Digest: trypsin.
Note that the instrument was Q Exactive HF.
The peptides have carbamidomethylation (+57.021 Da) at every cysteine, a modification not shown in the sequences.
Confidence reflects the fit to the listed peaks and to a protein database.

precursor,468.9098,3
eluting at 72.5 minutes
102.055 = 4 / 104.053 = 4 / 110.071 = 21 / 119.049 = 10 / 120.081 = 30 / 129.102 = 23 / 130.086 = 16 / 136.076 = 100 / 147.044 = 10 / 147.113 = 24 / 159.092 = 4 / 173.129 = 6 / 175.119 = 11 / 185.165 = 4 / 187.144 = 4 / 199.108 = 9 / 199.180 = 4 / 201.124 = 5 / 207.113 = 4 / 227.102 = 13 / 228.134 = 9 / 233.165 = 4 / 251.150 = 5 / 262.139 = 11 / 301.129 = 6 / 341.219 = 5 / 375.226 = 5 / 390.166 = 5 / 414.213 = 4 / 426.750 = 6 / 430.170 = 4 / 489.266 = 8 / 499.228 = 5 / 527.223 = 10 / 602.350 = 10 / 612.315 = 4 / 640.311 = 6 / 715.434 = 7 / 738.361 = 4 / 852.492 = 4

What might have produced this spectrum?
1. YPEYHIINLDK (99%)

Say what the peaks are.
147.113 [y1], 262.139 [y2], 375.226 [y3], 489.266 [y4], 602.350 [y5], 715.434 [y6], 852.492 [y7], 426.750 [y7^2], 390.166 [b3], 129.102 [y1-18], 130.086 [y1-17], 199.108 [PE-28 internal], 227.102 [PE internal], 228.134 [IN internal], 251.150 [HI internal], 301.129 [YH internal], 341.219 [IIN internal], 414.213 [YHI internal], 430.170 [EYH internal], 527.223 [PEYH internal], 640.311 [PEYHI internal], 102.055 [E immonium], 110.071 [H immonium], 136.076 [Y immonium]

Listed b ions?
b3.

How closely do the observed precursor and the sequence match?
The expected m/z is 468.9101, making the error -0.7 ppm.

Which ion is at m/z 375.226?
Ion y3 is the peak at m/z 375.226: the last 3 residues (LDK), charge 1+.